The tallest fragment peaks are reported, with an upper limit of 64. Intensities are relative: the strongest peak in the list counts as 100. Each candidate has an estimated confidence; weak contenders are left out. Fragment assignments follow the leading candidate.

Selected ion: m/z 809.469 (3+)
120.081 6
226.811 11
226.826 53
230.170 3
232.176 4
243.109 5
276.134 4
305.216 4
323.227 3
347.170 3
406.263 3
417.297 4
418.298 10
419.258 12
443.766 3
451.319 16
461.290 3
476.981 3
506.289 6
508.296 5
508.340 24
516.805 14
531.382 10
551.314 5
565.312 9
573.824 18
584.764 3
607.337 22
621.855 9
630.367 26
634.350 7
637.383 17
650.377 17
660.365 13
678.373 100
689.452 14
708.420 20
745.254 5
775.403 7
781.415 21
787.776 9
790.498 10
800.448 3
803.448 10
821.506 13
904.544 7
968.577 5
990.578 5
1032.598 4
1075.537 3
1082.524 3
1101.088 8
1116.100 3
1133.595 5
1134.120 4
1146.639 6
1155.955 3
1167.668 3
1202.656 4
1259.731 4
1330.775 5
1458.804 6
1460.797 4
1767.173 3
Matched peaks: immonium F 120.081 | whole tag 305.216 | internal AQF 347.170 | b1 418.298 | y1 451.319 | y2 508.340 | b2 531.382 | y3 637.383 | b4 689.452 | y4 708.420 | b5 790.498 | y5 821.506 | b6 904.544 | y6 968.577 | b7 1032.598 | b8 1146.639 | y8 1167.668 | b9 1259.731
Plausible peptides: {"(tmtpro)-IISATNQNLAQFIAEGK(tmtpro)": "99%"}
PTMs: a TMTpro tag on the N-terminus and a TMTpro tag on K17 | Formula: C96[13C]14H182N24[15N]4O32 | Monoisotopic mass: 2425.3826 Da | Bond coverage: 14 of 16 | Neutral mass: 2425.385 Da | Order not fixed by the main ion series: S3-A4, A10-Q11

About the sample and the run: Peptides were produced with trypsin as the protease. Acquired on Orbitrap Fusion Lumos.